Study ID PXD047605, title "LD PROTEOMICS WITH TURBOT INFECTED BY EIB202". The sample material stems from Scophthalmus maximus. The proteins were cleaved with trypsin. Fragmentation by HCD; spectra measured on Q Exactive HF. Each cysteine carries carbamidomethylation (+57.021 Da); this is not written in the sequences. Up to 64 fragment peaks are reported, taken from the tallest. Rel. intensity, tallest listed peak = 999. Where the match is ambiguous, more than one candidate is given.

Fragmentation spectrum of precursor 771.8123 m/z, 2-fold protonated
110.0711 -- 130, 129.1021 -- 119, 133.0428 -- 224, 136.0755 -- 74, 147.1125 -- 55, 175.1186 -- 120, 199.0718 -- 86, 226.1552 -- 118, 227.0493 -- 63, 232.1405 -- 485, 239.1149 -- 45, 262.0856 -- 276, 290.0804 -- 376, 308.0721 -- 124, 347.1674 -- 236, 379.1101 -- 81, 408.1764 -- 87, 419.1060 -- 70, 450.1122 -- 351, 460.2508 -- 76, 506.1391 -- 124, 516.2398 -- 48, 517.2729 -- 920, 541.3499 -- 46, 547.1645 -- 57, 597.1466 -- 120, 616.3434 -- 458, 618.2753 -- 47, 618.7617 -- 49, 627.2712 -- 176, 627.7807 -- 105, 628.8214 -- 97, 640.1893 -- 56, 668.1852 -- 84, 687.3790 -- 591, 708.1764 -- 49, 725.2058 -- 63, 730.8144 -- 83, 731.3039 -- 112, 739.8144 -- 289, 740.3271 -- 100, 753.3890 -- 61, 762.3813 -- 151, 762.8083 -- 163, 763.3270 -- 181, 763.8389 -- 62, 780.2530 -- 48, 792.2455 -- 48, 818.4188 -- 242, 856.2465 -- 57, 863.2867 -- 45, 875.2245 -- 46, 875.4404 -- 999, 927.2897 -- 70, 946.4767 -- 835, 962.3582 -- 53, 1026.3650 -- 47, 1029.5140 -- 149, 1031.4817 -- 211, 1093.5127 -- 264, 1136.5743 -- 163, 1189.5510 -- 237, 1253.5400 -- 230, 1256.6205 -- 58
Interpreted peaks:
- y1, 175.1186
- y2, 232.1405
- y3, 347.1674
- y4, 460.2508
- y5, 517.2729
- y6, 616.3434
- y7, 687.3790
- y8, 818.4188
- y9, 875.4404
- y10, 946.4767
- y11, 1093.5127
- y12, 1253.5400
- y12^2, 627.2712
- b2, 290.0804
- b3, 450.1122
- b4, 597.1466
- b5, 668.1852
- b6, 725.2058
- b7, 856.2465
- b8, 927.2897
- y11-CH4SO, 1029.5140
- y12-CH4SO, 1189.5510
- y12-H2O^2, 618.2753
- y12-NH3^2, 618.7617
- b7-CH4SO, 792.2455
- b8-CH4SO, 863.2867
- b9-CH4SO, 962.3582
- a1, 133.0428
- a2, 262.0856
- a5, 640.1893
- parent-CH4SO^2, 739.8144
- parent-H2O^2, 762.8083
- internal-CM[Oxidation], 308.0721
- internal-CM[Oxidation]A, 379.1101
Hits: {"CECM[Oxidation]AGMAVGLDGR": "99%"}
PTMs: oxidation on M4; Elemental formula: C58H99N19O22S4; Theoretical neutral mass: 1541.6095 Da; Precursor mass error: +0.4 ppm; Intensity explained: 76%; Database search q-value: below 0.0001; Measured neutral mass: 1541.610 Da; Stretches of unproven order: C1-E2